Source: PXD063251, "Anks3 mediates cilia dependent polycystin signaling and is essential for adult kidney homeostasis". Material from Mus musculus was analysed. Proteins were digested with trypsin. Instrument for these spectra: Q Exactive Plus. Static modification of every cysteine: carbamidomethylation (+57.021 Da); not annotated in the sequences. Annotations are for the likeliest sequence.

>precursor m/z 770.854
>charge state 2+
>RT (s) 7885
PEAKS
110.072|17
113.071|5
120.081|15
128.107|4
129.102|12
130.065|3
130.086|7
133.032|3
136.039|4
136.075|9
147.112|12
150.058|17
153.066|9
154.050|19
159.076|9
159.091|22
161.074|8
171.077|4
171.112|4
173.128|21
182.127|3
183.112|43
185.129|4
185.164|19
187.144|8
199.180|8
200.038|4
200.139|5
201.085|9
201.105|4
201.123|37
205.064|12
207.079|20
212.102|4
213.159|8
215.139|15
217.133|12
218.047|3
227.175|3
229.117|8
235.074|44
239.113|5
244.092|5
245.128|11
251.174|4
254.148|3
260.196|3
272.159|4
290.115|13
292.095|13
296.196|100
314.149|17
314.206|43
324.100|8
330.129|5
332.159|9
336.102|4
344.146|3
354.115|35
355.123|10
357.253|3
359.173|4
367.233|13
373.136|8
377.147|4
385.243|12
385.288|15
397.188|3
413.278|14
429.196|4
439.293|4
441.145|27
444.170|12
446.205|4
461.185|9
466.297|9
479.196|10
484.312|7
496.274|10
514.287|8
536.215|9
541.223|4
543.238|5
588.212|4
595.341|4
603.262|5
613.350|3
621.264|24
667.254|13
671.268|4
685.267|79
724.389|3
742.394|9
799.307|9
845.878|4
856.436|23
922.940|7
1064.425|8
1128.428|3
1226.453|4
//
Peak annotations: 150.058 = y1, 207.079 = y2, 354.115 = y3, 441.145 = y4, 588.212 = y5, 685.267 = y6, 799.307 = y7, 1128.428 = y10, 201.123 = b2, 314.206 = b3, 413.278 = b4, 484.312 = b5, 613.350 = b6, 742.394 = b7, 856.436 = b8, 290.115 = y3-CH4SO, 336.102 = y3-H2O, 377.147 = y4-CH4SO, 621.264 = y6-CH4SO, 667.254 = y6-H2O, 1064.425 = y10-CH4SO, 183.112 = b2-H2O, 296.196 = b3-H2O, 466.297 = b5-H2O, 595.341 = b6-H2O, 724.389 = b7-H2O, 173.128 = a2, 171.112 = internal VA, 185.164 = internal LV-CO, 187.144 = internal TL-CO, 201.085 = internal AE, 205.064 = internal M[Oxidation]G, 212.102 = internal NP, 213.159 = internal LV, 215.139 = internal TL, 217.133 = internal PF-CO, 235.074 = internal SM[Oxidation], 244.092 = internal EN, 245.128 = internal PF, 292.095 = internal SM[Oxidation]G, 314.149 = internal PFS-H2O, 330.129 = internal AEE, 332.159 = internal PFS, 355.123 = internal EEN-H2O, 359.173 = internal NPF, 373.136 = internal EEN, 385.243 = internal TLVA, 429.196 = internal VAEE, 444.170 = internal AEEN, 446.205 = internal NPFS, 479.196 = internal PFSM[Oxidation], 536.215 = internal PFSM[Oxidation]G, 120.081 = imm. F
Sequence: VTLVAEENPFSM[Oxidation]GM, 98%
Mods: oxidation on M12 | Calculated mass: 1539.6949 Da | Intensity explained: 73% | Cleavages seen: 12 of 13 | Protein's organism: Mus musculus | Observed mass: 1539.693 Da | Order not fixed by the main ion series: V1-T2